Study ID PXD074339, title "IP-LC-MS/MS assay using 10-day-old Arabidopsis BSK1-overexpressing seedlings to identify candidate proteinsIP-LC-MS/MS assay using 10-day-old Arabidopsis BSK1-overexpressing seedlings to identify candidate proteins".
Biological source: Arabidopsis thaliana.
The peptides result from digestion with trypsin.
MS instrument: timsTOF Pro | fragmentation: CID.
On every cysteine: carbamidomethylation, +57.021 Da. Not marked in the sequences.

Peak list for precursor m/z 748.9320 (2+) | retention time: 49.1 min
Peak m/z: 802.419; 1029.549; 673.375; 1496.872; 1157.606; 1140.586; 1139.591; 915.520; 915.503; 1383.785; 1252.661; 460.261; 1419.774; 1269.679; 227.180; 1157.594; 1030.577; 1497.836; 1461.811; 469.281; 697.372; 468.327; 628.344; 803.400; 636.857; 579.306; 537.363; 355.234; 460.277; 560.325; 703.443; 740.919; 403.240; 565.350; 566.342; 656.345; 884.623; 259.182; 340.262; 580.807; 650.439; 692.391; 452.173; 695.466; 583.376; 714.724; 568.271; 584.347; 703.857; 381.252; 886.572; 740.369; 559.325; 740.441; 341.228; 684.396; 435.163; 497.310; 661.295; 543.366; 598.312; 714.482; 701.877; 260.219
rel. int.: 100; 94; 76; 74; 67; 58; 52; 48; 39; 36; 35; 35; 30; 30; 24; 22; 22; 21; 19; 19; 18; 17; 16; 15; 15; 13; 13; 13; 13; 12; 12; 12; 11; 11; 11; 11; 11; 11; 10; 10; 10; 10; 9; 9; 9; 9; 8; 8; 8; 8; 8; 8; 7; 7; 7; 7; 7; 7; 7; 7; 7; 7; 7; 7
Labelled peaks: 802.419 = y7; 1029.549 = y9; 673.375 = y6; 1496.872 = p; 1140.586 = y10-NH3; 1139.591 = y10-H2O; 915.503 = y8; 1383.785 = y12; 1252.661 = y11-H2O; 460.261 = y4; 227.180 = b2; 1157.594 = y10; 469.281 = internal-LLQN; 468.327 = b4; 579.306 = y10++; 403.240 = y3; 565.350 = b5-NH3; 656.345 = y6-NH3; 340.262 = b3; 692.391 = y12++; 695.466 = b6; 559.325 = y5
Sequences that fit:
1) LLLQNLENVGVER, very high, 99%
PTMs: none
Elemental formula: C65H113N19O21
Matched intensity: 57%
Bonds covered: 10 of 12
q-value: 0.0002
Protein match: GLABROUS1 enhancer-binding protein-like 3 (GPL3, Q9SJM4)
Stretches of unproven order: V11-R13